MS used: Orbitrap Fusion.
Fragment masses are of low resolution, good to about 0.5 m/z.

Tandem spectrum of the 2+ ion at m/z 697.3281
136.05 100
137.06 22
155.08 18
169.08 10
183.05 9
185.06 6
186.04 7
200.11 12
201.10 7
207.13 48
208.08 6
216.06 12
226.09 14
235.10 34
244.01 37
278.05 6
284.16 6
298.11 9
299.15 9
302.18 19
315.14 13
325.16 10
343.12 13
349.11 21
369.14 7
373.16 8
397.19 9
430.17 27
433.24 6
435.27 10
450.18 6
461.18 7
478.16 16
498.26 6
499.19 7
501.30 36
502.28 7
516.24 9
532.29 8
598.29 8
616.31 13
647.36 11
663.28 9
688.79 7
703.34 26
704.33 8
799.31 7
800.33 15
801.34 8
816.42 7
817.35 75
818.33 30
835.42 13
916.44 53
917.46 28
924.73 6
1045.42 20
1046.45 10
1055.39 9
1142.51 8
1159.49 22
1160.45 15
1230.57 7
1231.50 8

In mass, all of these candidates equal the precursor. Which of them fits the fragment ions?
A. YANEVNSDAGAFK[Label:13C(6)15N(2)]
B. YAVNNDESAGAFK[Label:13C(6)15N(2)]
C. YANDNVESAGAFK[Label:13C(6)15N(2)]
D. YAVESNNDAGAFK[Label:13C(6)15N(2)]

Choice A, YANEVNSDAGAFK[Label:13C(6)15N(2)]. Matched b and y ions per candidate: 15 for A, 8 for B, 11 for C and 9 for D.

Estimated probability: 0.99
Marked peaks:
- 155.08: y1
- 207.13: a2
- 235.10: b2
- 284.16: y2-H2O
- 302.18: y2
- 343.12: y7-H2O 2+
- 349.11: b3
- 373.16: y3
- 430.17: y4
- 450.18: a4
- 461.18: b4-NH3
- 478.16: b4
- 501.30: y5
- 502.28: y5 M+1
- 598.29: y6-H2O
- 616.31: y6
- 663.28: a6
- 703.34: y7
- 704.33: y7 M+1
- 799.31: y8-H2O
- 800.33: y8-NH3
- 801.34: y8-NH3 M+1
- 817.35: y8
- 818.33: y8 M+1
- 916.44: y9
- 917.46: y9 M+1
- 1045.42: y10
- 1046.45: y10 M+1
- 1142.51: y11-NH3
- 1159.49: y11
- 1160.45: y11 M+1
- 1230.57: y12